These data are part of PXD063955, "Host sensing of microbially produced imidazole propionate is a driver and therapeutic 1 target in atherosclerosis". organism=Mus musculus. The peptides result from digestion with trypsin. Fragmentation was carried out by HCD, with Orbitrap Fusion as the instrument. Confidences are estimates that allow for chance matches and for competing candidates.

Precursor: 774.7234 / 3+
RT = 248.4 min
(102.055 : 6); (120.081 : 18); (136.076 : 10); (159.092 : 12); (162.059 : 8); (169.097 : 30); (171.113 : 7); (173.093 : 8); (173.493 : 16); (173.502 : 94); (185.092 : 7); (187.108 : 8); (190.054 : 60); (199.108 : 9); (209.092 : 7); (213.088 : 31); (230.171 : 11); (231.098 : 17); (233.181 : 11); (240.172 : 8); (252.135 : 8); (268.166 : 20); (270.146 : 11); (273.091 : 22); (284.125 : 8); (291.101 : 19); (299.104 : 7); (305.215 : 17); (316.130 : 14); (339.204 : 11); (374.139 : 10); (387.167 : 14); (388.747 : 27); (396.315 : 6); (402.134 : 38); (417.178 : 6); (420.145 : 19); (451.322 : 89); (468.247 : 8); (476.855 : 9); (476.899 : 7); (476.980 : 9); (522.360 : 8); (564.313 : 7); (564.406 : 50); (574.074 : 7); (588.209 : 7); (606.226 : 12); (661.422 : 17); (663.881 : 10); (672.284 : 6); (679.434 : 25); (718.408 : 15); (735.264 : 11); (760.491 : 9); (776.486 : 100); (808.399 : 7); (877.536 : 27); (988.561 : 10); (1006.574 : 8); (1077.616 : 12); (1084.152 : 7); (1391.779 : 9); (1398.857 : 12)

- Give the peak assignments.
  m/z 102.055: Imm-E
m/z 159.092: Imm-W
m/z 162.059: a1+
m/z 169.097: internal PA
m/z 171.113: internal AV
m/z 173.093: internal AT
m/z 185.092: internal PD-CO
m/z 190.054: b1+
m/z 199.108: internal TP
m/z 213.088: internal PD
m/z 231.098: internal TE
m/z 252.135: internal ATP-H2O
m/z 268.166: internal PAV
m/z 270.146: internal ATP
m/z 273.091: b2-H2O+
m/z 291.101: b2+
m/z 305.215: whole tag
m/z 316.130: internal EW
m/z 339.204: internal PAVA
m/z 387.167: internal WEA
m/z 388.747: y4++
m/z 402.134: b3-H2O+
m/z 417.178: internal TEW
m/z 420.145: b3+
m/z 451.322: y1+
m/z 468.247: internal PAVAE
m/z 564.406: y2+
m/z 588.209: b4-H2O+
m/z 606.226: b4+
m/z 661.422: y3-H2O+
m/z 663.881: y10-H2O++
m/z 679.434: y3+
m/z 735.264: b5+
m/z 776.486: y4+
m/z 877.536: y5+
m/z 988.561: y6-H2O+
m/z 1006.574: y6+
m/z 1077.616: y7+

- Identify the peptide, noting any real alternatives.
  (ac)-M(ox)TEWEAATPAVAETPDIK(tmtpro) 99%

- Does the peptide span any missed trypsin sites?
  No missed cleavages.

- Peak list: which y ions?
  y1, y2, y3, y4, y5, y6 and y7.